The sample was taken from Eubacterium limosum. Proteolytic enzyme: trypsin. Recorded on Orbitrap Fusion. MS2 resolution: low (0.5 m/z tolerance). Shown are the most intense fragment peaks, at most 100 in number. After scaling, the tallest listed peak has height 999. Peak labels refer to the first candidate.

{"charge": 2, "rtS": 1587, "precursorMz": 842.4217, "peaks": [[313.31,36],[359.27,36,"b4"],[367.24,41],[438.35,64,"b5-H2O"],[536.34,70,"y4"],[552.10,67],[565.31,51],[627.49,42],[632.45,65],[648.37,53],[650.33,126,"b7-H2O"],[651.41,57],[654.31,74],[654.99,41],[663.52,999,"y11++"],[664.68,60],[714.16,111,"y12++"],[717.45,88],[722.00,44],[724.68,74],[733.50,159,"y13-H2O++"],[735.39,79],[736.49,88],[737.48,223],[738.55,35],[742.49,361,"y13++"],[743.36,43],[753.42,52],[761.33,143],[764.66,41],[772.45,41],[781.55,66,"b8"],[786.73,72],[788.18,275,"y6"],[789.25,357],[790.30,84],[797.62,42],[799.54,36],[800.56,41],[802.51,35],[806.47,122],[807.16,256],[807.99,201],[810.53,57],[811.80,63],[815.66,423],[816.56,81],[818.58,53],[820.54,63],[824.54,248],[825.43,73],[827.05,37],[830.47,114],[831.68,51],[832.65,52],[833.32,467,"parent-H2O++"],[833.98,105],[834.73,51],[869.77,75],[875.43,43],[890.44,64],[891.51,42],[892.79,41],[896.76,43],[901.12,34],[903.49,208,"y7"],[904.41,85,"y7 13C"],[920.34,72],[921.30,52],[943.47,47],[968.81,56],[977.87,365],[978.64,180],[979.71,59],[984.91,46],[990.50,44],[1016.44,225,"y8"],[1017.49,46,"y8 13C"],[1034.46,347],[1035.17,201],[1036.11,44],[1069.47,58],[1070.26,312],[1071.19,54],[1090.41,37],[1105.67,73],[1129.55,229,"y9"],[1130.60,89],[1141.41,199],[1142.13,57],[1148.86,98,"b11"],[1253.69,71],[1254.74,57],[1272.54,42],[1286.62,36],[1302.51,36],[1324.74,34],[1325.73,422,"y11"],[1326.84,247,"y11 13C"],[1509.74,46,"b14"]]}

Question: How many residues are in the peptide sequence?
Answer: A total of 15 residues.

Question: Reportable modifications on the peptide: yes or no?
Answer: No, there is none to report.

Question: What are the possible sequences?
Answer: {"SIGTPVLLDHDEMTR": 0.99}

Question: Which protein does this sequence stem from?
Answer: Fuculose phosphate aldolase (B2M23_01225, A0AAC9QRC3), residues 188 to 202.

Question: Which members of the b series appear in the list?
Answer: b4, b8, b11 and b14.